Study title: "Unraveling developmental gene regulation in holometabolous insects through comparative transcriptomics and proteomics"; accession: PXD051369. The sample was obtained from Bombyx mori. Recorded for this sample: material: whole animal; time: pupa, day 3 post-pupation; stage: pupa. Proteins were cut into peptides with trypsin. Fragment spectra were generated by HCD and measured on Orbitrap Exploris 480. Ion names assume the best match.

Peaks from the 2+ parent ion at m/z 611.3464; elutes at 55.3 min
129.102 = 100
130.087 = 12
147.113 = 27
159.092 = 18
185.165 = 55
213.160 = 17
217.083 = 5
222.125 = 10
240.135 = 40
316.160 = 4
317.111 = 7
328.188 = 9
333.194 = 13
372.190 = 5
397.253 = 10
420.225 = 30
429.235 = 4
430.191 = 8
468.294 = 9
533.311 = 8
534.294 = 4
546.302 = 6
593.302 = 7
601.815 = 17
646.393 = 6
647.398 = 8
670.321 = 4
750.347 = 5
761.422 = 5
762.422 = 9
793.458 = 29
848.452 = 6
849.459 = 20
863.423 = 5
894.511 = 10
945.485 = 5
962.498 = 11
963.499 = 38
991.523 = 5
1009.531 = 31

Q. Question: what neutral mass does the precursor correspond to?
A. From (m/z − 1.00728) × 2 we get 1220.678 Da.

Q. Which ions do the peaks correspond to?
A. 129.102 (y1-H2O); 130.087 (y1-NH3); 147.113 (y1); 185.165 (a2); 213.160 (b2); 328.188 (b3); 397.253 (y3); 429.235 (b4); 468.294 (y4); 793.458 (y7); 894.511 (y8); 962.498 (b9); 991.523 (y9-H2O); 1009.531 (y9)

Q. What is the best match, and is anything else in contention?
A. VIDTPEVAHLK, 99%
Probably mixed in: EKNSDLISWK/2 at m/z 610.32, with 333.194 (y2); 372.190 (b3); 420.225 (y3); 533.311 (y4); 646.393 (y5); 761.422 (y6); 848.452 (y7)